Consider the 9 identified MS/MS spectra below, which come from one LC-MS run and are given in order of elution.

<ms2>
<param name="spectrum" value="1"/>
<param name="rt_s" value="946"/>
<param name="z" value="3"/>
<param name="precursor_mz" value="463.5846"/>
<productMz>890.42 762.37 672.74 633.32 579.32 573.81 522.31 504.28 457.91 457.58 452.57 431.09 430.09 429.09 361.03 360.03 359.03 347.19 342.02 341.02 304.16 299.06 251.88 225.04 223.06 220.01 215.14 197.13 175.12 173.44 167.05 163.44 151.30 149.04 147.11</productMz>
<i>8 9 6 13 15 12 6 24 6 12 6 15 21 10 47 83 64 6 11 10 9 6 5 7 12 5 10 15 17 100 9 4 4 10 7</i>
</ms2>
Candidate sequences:
1) EIKKQEESIER [very high]
Explained peaks: 175.12 (y1) | 215.14 (a2) | 304.16 (y2) | 457.58 (precursor-H2O^3) | 457.91 (precursor-NH3^3) | 504.28 (y4) | 573.81 (y9^2) | 633.32 (y5) | 762.37 (y6) | 890.42 (y7)

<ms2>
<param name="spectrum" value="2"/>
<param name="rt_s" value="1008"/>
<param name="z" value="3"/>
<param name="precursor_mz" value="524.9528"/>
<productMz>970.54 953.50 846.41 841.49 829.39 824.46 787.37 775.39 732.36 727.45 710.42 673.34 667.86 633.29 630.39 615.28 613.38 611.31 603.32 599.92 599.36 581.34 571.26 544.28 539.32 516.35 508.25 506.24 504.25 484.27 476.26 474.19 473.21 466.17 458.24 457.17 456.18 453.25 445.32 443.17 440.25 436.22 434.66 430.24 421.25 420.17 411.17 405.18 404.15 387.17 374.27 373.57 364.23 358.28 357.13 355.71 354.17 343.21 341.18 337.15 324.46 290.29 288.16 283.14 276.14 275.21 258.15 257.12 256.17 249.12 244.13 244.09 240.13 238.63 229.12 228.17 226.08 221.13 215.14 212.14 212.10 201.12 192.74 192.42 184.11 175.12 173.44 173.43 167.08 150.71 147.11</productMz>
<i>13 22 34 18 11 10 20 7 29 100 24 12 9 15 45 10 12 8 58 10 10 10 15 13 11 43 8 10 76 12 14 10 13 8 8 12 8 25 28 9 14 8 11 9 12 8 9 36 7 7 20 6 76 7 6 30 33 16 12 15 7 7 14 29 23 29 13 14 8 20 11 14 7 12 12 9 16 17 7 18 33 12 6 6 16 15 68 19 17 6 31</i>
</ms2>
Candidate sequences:
1) M(ox)KEVVENPNAAVKK [very high]
Explained peaks: 147.11 (y1) | 184.11 (int(NP-CO)) | 201.12 (int(EV-CO)) | 212.10 (int(NP)) | 212.14 (b2-CH4SO) | 226.08 (int(EN-H2O)) | 228.17 (int(VK)) | 229.12 (int(EV)) | 244.09 (int(EN)) | 257.12 (int(NAA)) | 275.21 (y2) | 276.14 (b2) | 283.14 (int(PNA)) | 341.18 (b3-CH4SO) | 354.17 (int(PNAA)) | 355.71 (y7-NH3^2) | 364.23 (y7^2) | 374.27 (y3) | 387.17 (b3-H2O) | 405.18 (b3) | 421.25 (y8^2) | 440.25 (b4-CH4SO) | 445.32 (y4) | 453.25 (int(PNAAV)) | 476.26 (a4) | 504.25 (b4) | 516.35 (y5) | 539.32 (b5-CH4SO) | 581.34 (int(PNAAVK)) | 603.32 (b5) | 613.38 (y6-NH3) | 630.39 (y6) | 710.42 (y7-NH3) | 727.45 (y7) | 732.36 (b6) | 824.46 (y8-NH3) | 829.39 (b7-NH3) | 841.49 (y8) | 846.41 (b7) | 953.50 (y9-NH3) | 970.54 (y9)

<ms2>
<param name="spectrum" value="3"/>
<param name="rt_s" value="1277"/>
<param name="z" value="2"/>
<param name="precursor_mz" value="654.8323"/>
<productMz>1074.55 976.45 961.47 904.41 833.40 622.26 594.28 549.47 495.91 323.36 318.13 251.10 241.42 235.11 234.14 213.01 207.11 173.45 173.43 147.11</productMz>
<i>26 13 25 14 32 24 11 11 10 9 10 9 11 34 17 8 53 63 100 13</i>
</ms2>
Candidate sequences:
1) SFLQNDRDVSK [very high]
Explained peaks: 147.11 (y1) | 207.11 (a2) | 234.14 (y2) | 235.11 (b2) | 833.40 (y7) | 961.47 (y8) | 976.45 (b8) | 1074.55 (y9)

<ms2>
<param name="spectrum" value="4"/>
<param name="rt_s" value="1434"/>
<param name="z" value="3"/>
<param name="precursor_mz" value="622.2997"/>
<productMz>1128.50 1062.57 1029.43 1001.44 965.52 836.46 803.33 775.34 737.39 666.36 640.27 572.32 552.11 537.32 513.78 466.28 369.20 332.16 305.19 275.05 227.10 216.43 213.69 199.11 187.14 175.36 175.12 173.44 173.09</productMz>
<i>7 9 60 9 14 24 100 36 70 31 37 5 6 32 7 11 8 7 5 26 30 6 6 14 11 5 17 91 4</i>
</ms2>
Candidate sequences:
1) (pyro)-QADREGYPEVAEAYKR [very high]
Explained peaks: 175.12 (y1) | 199.11 (int(PE-CO)) | 227.10 (int(PE)) | 369.20 (y6^2) | 466.28 (y3) | 537.32 (y4) | 640.27 (b6) | 666.36 (y5) | 737.39 (y6) | 775.34 (a7) | 803.33 (b7) | 836.46 (y7) | 965.52 (y8) | 1029.43 (b9) | 1062.57 (y9) | 1128.50 (b10)

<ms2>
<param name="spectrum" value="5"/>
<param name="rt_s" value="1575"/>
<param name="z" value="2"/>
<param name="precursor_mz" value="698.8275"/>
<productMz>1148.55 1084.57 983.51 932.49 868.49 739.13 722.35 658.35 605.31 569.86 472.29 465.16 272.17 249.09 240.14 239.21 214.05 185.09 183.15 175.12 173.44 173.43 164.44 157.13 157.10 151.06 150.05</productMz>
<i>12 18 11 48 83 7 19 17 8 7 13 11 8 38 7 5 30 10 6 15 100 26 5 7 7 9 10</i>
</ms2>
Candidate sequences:
1) TM(ox)TDPIADM(ox)LTR [high]
Explained peaks: 175.12 (y1) | 185.09 (b2-CH4SO) | 249.09 (b2) | 465.16 (b4) | 472.29 (y4-CH4SO) | 658.35 (y6-CH4SO) | 722.35 (y6) | 868.49 (y8-CH4SO) | 932.49 (y8) | 983.51 (y9-CH4SO) | 1148.55 (y10)

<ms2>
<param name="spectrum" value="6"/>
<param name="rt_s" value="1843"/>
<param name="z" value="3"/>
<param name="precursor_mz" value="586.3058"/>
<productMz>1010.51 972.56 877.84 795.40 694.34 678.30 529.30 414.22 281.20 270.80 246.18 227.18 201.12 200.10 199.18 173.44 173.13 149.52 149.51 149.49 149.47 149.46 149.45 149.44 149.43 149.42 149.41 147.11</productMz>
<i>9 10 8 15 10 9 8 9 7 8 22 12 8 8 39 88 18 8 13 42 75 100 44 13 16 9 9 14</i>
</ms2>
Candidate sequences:
1) LLIEDYSKTFADDVK [high]
Explained peaks: 147.11 (y1) | 199.18 (a2) | 227.18 (b2) | 246.18 (y2) | 694.34 (y6) | 795.40 (y7) | 1010.51 (y9)

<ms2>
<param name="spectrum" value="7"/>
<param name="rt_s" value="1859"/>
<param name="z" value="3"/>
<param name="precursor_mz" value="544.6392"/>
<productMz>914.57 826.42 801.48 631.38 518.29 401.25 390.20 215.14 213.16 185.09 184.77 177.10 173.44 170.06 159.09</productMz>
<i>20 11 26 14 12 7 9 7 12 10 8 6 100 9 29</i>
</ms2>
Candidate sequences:
1) WTETTVLGIIKNEK [high]
Explained peaks: 159.09 (Imm-W) | 213.16 (int(VL)) | 390.20 (y3) | 401.25 (y7^2) | 518.29 (y4) | 631.38 (y5) | 801.48 (y7) | 914.57 (y8)

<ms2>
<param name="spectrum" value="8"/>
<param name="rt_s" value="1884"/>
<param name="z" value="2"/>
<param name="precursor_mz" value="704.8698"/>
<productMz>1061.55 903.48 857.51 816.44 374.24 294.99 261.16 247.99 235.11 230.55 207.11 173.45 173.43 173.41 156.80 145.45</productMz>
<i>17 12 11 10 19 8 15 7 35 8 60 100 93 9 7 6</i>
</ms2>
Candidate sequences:
1) SFLGTSDVDIIGGK [high]
Explained peaks: 207.11 (a2) | 235.11 (b2) | 261.16 (y3) | 374.24 (y4) | 816.44 (y8) | 903.48 (y9) | 1061.55 (y11)

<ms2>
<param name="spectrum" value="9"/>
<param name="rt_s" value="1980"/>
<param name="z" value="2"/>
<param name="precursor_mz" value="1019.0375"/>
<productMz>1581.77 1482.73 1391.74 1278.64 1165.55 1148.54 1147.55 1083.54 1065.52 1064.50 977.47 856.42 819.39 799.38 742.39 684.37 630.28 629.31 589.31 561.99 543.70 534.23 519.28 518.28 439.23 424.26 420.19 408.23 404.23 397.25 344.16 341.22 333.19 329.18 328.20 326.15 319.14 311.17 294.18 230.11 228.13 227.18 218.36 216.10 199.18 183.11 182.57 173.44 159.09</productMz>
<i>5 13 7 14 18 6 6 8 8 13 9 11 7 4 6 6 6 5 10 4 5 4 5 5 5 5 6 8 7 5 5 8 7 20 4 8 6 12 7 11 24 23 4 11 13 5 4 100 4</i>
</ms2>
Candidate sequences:
1) ILINTPSSQGGIGDLYNFK [high]
Explained peaks: 199.18 (a2) | 227.18 (b2) | 294.18 (y2) | 341.22 (int(LIN)) | 408.23 (y3) | 684.37 (y5) | 799.38 (y6) | 856.42 (y7) | 1065.52 (y10-H2O) | 1083.54 (y10) | 1482.73 (y14)
Looks chimeric with: INTQWLLTSGTTEANAWK/2 at m/z 1017.52, with 228.13 (b2) | 329.18 (b3) | 333.19 (y2) | 404.23 (y3) | 589.31 (y5) | 819.39 (y7) | 977.47 (y9) | 1064.50 (y10) | 1165.55 (y11) | 1278.64 (y12)

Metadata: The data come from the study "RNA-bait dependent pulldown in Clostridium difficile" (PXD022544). In terms of species, the sample is from Clostridioides difficile 630. Recorded for this sample: strain: 630; material: cell lysate; extract: RNA-bait pull-down eluate (streptavidin beads). Cleavage enzyme: trypsin. Instrument = Orbitrap Fusion; fragmentation = HCD.